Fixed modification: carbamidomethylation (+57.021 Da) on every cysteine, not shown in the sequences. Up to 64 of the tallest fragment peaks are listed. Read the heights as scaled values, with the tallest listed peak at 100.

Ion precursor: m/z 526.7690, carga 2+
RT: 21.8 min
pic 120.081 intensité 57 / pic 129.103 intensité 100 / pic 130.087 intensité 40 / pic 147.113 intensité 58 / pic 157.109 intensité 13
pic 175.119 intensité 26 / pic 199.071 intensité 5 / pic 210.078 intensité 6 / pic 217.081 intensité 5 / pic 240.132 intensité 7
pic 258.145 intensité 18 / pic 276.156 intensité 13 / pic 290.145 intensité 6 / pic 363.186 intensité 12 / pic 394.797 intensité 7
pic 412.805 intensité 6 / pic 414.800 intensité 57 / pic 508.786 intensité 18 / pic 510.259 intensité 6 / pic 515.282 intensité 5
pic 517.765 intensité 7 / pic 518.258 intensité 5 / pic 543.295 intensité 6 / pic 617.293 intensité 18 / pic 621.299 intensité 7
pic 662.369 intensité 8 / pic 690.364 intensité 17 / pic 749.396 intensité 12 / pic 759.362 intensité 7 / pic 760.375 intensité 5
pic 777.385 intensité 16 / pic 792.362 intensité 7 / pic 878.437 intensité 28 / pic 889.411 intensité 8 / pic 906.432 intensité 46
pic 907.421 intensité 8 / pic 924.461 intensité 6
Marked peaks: 120.081: immonium F, 129.103: y1-H2O, 130.087: y1-NH3, 147.113: y1, 199.071: int(SE-H2O), 217.081: int(SE), 258.145: y2-H2O, 276.156: y2, 363.186: y3, 510.259: y4, 517.765: parent-H2O^2+, 518.258: parent-NH3^2+, 543.295: b4, 621.299: y5-H2O, 690.364: b5, 749.396: a6, 760.375: b6-NH3, 777.385: b6, 878.437: y7-H2O, 889.411: b7-NH3, 906.432: b7
Plausible peptides:
* RKEEFSEK 0.95
Modified residues: none
Formula: C45H73N13O16
Calculated mass: 1051.5298 Da
Error: -6.1 ppm
Intensity explained: 70%
Bond coverage: 4 of 7
Protein: Early endosome antigen 1 (Eea1, A0A8I6AIN6)
Residues: 1354-1361
Measured neutral mass: 1051.523 Da
Order taken from the database: R1-E4

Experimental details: Taxonomy: Rattus norvegicus. Sample details: material: neonatal cardiomyocyte and sympathetic neuron co-culture cells; treatment: co-culture with sympathetic stellate neurons. The digesting enzyme was trypsin. The instrument was Q Exactive.